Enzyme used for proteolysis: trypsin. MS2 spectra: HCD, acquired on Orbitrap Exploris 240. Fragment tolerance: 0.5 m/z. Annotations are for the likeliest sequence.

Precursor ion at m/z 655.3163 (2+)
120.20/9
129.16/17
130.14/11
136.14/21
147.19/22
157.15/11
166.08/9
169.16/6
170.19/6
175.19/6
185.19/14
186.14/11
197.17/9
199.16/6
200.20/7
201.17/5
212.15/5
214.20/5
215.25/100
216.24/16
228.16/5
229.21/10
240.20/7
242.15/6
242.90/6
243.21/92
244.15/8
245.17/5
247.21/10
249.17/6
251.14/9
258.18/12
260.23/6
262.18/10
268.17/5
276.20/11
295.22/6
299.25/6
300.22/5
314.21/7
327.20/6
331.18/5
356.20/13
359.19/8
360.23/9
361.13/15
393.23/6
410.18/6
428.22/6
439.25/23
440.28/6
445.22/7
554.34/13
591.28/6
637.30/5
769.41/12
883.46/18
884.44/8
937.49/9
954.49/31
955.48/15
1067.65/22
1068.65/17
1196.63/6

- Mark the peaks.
  m/z 147.19: y1
m/z 276.20: y2
m/z 439.25: y3
m/z 554.34: y4
m/z 769.41: y6
m/z 883.46: y7
m/z 954.49: y8
m/z 1067.65: y9
m/z 1196.63: y10
m/z 243.21: b2
m/z 356.20: b3
m/z 129.16: y1-H2O
m/z 258.18: y2-H2O
m/z 937.49: y8-NH3
m/z 215.25: a2
m/z 136.14: Y immonium
m/z 440.28: y3 iso1
m/z 884.44: y7 iso1
m/z 955.48: y8 iso1
m/z 1068.65: y9 iso1

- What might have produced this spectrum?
  IELANNTDYEK 0.99

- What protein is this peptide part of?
  Glutamic acid-rich protein-like (LOC113218556, A0A7M7MK91), residues 406 to 416.

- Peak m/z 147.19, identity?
  The annotation at m/z 147.19 is y1, which stands for the last residue (K), charge 1+.

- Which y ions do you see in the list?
  y1, y2, y3, y4, y6, y7, y8, y9 and y10.

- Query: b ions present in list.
  b2 and b3.